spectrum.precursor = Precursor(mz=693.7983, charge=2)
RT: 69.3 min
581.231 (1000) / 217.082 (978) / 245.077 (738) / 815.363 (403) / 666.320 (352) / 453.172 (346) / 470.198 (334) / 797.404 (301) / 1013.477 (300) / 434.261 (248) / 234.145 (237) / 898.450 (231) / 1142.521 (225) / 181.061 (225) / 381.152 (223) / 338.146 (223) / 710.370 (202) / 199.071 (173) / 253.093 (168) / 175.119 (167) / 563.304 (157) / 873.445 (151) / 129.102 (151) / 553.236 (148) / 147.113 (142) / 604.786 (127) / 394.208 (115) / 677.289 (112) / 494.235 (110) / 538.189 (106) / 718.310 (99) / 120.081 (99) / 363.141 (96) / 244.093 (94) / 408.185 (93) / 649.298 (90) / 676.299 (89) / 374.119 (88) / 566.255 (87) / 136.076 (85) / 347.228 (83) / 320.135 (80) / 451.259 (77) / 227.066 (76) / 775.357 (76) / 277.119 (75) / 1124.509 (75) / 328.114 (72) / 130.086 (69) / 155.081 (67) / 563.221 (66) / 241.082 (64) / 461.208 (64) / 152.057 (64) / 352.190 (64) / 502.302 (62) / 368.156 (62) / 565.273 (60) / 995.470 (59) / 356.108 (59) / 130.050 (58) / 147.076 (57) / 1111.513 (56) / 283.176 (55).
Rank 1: DEEDTSFESLSK 0.99
Modified residues: none
Calculated mass: 1385.5834 Da
Precursor error: -1.0 ppm
Backbone bonds with an ion: 10 of 11
Source protein: TRAF family member-associated NF-kappa-B activator (TANK, Q92844)
Residues: 220-231
Protein's organism: Homo sapiens
Residues the ladder does not order: D1-E2
Ion assignments:
| m/z | ion |
|---|---|
| 147.113 | y1 +K |
| 234.145 | y2 +S |
| 347.228 | y3 +L |
| 434.261 | y4 +S |
| 563.304 | y5 +E |
| 710.370 | y6 +F |
| 797.404 | y7 +S |
| 898.450 | y8 +T |
| 1013.477 | y9 +D |
| 1142.521 | y10 +E |
| 245.077 | b2 +DE |
| 374.119 | b3 +E |
| 129.102 | y1-H2O |
| 130.086 | y1-NH3 |
| 995.470 | y9-H2O |
| 1124.509 | y10-H2O |
| 227.066 | b2-H2O |
| 356.108 | b3-H2O |
| 217.082 | a2 |
| 277.119 | int FE |
| 120.081 | imm. F |
Likely co-fragmented peptide: GEGAGPPPPLPPAQPGAEGGGDR (3+, m/z 694.34): y1 175.119, b3 244.093, y5 461.208, b7 566.255, y8 718.310, y9 815.363, b10 873.445, y12 1111.513

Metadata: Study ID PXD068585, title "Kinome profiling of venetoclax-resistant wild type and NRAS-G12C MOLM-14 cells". Sample source (organism): Homo sapiens. Cleavage enzyme: trypsin. These are HCD spectra acquired on Q Exactive HF.